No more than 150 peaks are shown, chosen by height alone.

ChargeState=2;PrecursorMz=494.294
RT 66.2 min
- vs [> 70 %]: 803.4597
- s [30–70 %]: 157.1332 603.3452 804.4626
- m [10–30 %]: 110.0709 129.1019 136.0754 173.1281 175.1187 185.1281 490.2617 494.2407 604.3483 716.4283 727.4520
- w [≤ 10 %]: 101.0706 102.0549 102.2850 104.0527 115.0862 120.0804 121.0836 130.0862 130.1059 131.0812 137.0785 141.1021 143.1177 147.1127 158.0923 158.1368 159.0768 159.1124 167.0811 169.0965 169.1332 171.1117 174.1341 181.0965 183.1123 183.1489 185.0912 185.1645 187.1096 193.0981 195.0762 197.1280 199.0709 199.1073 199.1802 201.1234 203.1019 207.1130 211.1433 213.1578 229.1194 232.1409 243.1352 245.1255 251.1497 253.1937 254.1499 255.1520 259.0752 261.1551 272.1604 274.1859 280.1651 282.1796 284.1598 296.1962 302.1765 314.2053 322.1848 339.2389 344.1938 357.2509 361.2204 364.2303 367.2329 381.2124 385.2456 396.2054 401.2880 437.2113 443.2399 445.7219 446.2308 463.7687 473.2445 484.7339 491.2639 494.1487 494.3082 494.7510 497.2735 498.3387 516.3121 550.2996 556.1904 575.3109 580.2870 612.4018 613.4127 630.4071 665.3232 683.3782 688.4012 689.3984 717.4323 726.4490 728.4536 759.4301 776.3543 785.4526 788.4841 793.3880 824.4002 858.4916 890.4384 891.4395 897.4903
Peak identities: {"175.1187": "y1 +R", "274.1859": "y2 +V", "361.2204": "y3 +S", "490.2617": "y4 +E", "603.3452": "y5 +I", "302.1765": "y5²⁺", "716.4283": "y6 +L", "803.4597": "y7 +S", "185.1281": "b2 +AI", "272.1604": "b3 +S", "385.2456": "b4 +L", "158.0923": "y1-NH3", "344.1938": "y3-NH3", "785.4526": "y7-H2O", "254.1499": "b3-H2O", "367.2329": "b4-H2O", "157.1332": "a2", "357.2509": "a4", "173.1281": "int(IS-CO)", "183.1123": "int(IS-H2O)", "201.1234": "int(IS)", "243.1352": "int(IE)", "296.1962": "int(ISL-H2O)", "314.2053": "int(ISL)", "102.0549": "E immonium", "158.1368": "a2 isotope", "255.1520": "b3-H2O isotope", "491.2639": "y4 isotope", "604.3483": "y5 isotope", "717.4323": "y6 isotope", "804.4626": "y7 isotope"}
Rank 1: AISLIESVR
Probability correct: 99%
Also possible: none close
Chemical formula: C43H78N12O14 | Monoisotopic mass: 986.5760 Da | Cleavages seen: 7 of 8 | Protein's organism: Homo sapiens | Specificity: one end was not made by the enzyme | Order taken from the database: A1-I2

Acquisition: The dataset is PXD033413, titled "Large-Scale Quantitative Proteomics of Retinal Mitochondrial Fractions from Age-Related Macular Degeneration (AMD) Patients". The sample originates from Homo sapiens. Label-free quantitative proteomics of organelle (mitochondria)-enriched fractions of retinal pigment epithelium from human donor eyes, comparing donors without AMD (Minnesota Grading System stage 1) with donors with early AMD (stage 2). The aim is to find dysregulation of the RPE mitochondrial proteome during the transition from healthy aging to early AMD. Sample details: material: retinal pigment epithelium, organelle-enriched fraction; clinical group: early AMD (Minnesota Grading System stage 2). The digestion used trypsin. Note that the instrument was Orbitrap Fusion Lumos.